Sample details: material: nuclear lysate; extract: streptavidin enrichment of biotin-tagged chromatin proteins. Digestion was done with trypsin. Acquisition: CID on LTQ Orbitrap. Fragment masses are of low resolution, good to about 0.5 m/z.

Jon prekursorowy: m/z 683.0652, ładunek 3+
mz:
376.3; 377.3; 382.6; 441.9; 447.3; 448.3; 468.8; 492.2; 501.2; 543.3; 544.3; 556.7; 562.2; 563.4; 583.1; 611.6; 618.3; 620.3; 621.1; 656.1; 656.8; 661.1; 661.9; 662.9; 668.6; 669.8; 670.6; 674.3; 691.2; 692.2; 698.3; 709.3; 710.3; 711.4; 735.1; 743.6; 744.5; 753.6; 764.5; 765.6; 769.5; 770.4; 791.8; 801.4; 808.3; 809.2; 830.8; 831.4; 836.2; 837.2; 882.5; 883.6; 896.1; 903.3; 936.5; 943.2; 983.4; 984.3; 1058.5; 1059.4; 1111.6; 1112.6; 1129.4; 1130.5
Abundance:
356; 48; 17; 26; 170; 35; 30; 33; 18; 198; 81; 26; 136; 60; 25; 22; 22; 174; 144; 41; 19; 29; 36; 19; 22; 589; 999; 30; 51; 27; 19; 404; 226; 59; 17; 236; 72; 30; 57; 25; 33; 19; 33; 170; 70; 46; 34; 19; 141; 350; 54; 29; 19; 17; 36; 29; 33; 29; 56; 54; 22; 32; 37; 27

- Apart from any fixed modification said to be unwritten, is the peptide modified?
  Yes; a TMT 6/10/11-plex tag on the N-terminus and a TMT 6/10/11-plex tag on K14.

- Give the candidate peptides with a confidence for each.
  (+229.16)-LTVPELTQQVFDAK(+229.16), near certain, 99%

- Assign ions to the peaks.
  y1 = 376.3; y2 = 447.3; y3 = 562.2; y4 = 709.3; y5 = 808.3; y6 = 936.5; b3 = 543.3; b5 = 769.5; b6 = 882.5; b7 = 983.4; b8 = 1111.6; b9++ = 620.3; b10++ = 669.8; b11++ = 743.6; b12++ = 801.4; b13++ = 836.2; y1 isotope = 377.3; y2 isotope = 448.3; b3 isotope = 544.3; y3 isotope = 563.4; y4 isotope = 710.3; b5 isotope = 770.4; y5 isotope = 809.2; b6 isotope = 883.6

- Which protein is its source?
  Tubulin beta chain (TUBB, P07437), residues 284 to 297.

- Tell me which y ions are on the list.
  y1, y2, y3, y4, y5 and y6.

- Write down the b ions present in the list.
  b3, b5, b6, b7, b8, b9, b10, b11, b12 and b13.